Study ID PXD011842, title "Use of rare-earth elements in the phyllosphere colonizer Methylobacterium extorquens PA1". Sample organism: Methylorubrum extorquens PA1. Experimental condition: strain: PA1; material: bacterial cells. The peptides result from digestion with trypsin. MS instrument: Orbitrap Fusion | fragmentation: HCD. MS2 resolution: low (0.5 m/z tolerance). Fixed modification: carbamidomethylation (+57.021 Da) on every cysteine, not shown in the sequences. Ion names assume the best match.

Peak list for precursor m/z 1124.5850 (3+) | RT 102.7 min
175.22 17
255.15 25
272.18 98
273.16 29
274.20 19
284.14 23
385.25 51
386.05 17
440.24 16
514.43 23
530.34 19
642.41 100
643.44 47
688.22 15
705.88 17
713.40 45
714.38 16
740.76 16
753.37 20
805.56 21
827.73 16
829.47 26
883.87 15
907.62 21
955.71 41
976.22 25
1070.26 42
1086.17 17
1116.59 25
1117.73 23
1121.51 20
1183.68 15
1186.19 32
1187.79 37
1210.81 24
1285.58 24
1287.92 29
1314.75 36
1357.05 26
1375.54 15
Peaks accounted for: 175.22 (y1) | 272.18 (y2) | 385.25 (y3) | 514.43 (y4) | 642.41 (y6) | 713.40 (y7) | 955.71 (y9) | 1314.75 (y12) | 255.15 (y2-NH3) | 907.62 (b17-H2O(2+)) | 643.44 (y6 iso1) | 714.38 (y7 iso1)
Interpretation: TKILIDGTEVDVPADYTLLQACEIAGAEIPR, 90%
Modifications: only the fixed ones
Monoisotopic mass: 3370.7330 Da
Share of listed intensity explained: 46%
Precursor neutral mass: 3370.733 Da
Residues the ladder does not order: T1-L19, Q20-C22, E23-I24, G26-A27